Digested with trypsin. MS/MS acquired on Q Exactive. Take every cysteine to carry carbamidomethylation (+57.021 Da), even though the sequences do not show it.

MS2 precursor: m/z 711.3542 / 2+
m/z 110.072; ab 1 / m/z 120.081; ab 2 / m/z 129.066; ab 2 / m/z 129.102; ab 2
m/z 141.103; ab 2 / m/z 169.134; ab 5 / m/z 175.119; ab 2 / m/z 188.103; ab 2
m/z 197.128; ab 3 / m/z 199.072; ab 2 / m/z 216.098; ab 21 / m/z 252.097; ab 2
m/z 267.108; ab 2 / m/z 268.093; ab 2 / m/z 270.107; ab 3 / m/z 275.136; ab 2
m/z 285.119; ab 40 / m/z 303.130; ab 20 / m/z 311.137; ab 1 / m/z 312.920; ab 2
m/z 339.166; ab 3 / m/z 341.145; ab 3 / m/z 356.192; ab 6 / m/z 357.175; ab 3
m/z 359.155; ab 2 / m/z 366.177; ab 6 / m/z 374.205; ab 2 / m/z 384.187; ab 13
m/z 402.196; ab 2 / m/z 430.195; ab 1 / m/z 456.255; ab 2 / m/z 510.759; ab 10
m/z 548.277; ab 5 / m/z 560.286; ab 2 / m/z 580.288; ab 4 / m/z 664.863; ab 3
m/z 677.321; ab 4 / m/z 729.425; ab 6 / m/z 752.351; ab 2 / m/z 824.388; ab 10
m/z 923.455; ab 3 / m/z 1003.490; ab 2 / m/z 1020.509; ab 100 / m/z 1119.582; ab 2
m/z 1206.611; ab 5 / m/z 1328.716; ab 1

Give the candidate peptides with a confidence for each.
* TNSVPVFESTQGR	confident

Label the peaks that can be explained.
ion	m/z
imm. F	120.081
internal-VP-CO	169.134
y1+	175.119
a2+	188.103
internal-VP	197.128
b2-NH3+	199.072
b2+	216.098
a3+	275.136
b3-H2O+	285.119
b3+	303.130
y6++	339.166
a4+	374.205
b4-H2O+	384.187
b4+	402.196
y9++	510.759
y5+	548.277
y6+	677.321
y7+	824.388
y8+	923.455
y9-NH3+	1003.490
y9+	1020.509
y10+	1119.582
y11+	1206.611

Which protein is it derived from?
Alveolin domain containing intermediate filament IMC14 (BN1205_073840, V4YVB5), residues 214 to 226.

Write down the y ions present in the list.
y1, y5, y6, y7, y8, y9, y10 and y11.

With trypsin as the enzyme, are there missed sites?
There are none.